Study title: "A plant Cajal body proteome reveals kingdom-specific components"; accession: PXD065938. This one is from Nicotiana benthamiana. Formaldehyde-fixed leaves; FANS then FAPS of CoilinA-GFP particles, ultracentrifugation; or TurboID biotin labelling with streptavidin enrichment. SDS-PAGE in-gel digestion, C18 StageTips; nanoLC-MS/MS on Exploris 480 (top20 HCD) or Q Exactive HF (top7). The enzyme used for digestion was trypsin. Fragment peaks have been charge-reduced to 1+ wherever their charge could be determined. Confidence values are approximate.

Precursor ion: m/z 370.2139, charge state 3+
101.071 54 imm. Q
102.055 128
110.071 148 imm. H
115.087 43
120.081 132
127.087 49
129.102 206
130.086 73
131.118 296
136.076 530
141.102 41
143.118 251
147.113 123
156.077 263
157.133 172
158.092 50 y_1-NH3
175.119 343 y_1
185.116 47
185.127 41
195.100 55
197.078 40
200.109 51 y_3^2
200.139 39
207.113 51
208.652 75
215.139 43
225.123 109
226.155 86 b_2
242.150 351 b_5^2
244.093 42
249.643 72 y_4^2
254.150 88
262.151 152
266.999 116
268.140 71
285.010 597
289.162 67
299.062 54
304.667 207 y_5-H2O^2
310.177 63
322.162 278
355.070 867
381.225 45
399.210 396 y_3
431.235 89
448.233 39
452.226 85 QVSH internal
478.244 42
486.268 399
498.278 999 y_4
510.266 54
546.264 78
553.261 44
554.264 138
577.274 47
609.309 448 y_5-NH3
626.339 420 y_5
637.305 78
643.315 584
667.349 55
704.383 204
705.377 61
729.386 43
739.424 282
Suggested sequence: KPGISQVSHR (good, 85%)
Modifications: none
Calculated mass: 1107.6149 Da
Intensity explained: 33%
Cleavages seen: 5 of 9